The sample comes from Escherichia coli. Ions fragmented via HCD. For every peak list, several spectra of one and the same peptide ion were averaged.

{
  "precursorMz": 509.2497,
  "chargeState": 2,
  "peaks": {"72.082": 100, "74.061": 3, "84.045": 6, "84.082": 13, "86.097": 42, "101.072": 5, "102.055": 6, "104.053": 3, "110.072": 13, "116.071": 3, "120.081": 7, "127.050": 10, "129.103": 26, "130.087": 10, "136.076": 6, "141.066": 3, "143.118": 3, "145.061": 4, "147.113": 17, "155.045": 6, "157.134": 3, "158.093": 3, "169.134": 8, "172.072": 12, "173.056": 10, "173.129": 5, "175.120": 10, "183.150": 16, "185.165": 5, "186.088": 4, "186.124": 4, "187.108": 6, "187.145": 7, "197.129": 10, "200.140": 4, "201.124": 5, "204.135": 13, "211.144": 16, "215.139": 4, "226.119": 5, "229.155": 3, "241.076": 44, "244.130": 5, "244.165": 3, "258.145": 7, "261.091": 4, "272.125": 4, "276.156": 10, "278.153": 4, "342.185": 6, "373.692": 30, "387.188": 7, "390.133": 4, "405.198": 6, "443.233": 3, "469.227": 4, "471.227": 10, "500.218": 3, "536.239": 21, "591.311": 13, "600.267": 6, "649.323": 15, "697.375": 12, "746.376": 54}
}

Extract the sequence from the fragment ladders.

Precursor m/z 509.2497 at 2+ works out to 1016.485 Da neutral mass.

y fragments, read from the C-terminus, starting with one water and one proton (19.018):
y1 147.113: +128.095 = K
y2 276.156: +129.043 = E
y3 405.198: +129.042 = E
y4 536.239: +131.041 = M
y5 649.323: +113.084 = L/I
y6 746.376: +97.053 = P
From the final y ion to the whole peptide (MH+): 271.12 = possibly D + R (order not shown)

From the N-terminus, the b series, with one proton (1.007) as its origin:
b2 173.056: +172.049 = possibly D + G (order not shown)
b3 272.125: +99.069 = V

What the steps support is (172.049 Da)VPLMEEK; they leave the rest open. L = Leu or Ile.

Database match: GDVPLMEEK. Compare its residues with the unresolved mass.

172.049 Da is GD, whose residues add up to 172.048.
The peptide's calculated mass is 1016.485 Da.

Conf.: high, 99%
Fragment assignments:
y_1: 147.113
y_2: 276.156
y_3: 405.198
y_4: 536.239
y_5: 649.323
y_6: 746.376
y_6²⁺: 373.692
b_2: 173.056
b_3: 272.125
y_1-H2O: 129.103
y_1-NH3: 130.087
y_2-H2O: 258.145
y_3-H2O: 387.188
b_2-H2O: 155.045
a_2: 145.061
a_3: 244.130
internal-VP-CO: 169.134
internal-PL-CO: 183.150
internal-VP: 197.129
internal-PL: 211.144
internal-ME: 261.091
internal-PLM: 342.185
internal-MEE: 390.133
internal-PLME: 471.227
internal-PLMEE: 600.267
imm V: 72.082
imm E-H2O: 84.045
imm K-NH3: 84.082
imm L/I: 86.097
imm E: 102.055
imm M: 104.053